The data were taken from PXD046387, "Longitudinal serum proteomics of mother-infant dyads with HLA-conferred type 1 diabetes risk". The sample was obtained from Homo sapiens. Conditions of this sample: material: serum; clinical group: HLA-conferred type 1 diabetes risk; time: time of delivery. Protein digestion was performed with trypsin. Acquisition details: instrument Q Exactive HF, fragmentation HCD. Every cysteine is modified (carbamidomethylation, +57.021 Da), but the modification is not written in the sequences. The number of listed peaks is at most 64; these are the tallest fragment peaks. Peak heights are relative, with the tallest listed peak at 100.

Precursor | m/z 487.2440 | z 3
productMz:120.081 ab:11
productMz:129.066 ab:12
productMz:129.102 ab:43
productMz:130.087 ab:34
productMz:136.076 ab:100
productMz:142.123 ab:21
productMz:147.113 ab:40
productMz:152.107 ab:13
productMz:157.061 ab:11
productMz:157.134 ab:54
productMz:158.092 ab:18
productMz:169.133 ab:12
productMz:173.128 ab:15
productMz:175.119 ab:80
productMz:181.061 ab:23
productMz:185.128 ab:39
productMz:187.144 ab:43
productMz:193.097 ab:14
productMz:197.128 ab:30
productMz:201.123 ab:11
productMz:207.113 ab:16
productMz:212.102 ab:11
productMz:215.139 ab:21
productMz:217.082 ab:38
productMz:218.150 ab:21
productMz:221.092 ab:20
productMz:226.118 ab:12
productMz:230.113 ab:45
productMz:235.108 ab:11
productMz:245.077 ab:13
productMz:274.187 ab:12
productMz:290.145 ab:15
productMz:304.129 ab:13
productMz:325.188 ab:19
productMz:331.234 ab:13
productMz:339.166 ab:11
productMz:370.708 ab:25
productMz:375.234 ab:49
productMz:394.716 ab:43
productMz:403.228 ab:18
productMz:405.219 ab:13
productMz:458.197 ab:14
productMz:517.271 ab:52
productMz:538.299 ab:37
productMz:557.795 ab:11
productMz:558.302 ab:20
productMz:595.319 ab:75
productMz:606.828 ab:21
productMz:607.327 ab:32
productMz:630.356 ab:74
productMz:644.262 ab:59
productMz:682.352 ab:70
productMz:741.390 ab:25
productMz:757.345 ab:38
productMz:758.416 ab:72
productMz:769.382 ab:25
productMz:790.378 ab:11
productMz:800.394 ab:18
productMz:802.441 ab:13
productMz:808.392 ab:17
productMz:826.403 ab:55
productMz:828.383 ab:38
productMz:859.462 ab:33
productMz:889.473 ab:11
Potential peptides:
1. IAYGTQGSSGYSLR (0.99)
Modified residues: none
Molecular formula: C63H98N18O22
Bonds covered: 9 of 13
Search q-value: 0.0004
Organism: Homo sapiens
Measured neutral mass: 1458.710 Da
Stretches of unproven order: I1-A2, Y3-G4, T5-Q6, S12-L13
Assignments: 136.076 Y immonium, 175.119 y1, 595.319 y5, 682.352 y6, 826.403 y8, 157.134 a2, 375.234 y3, 185.128 b2, 538.299 y4, 769.382 y7, 158.092 y1-17, 808.392 y8-18, 405.219 b4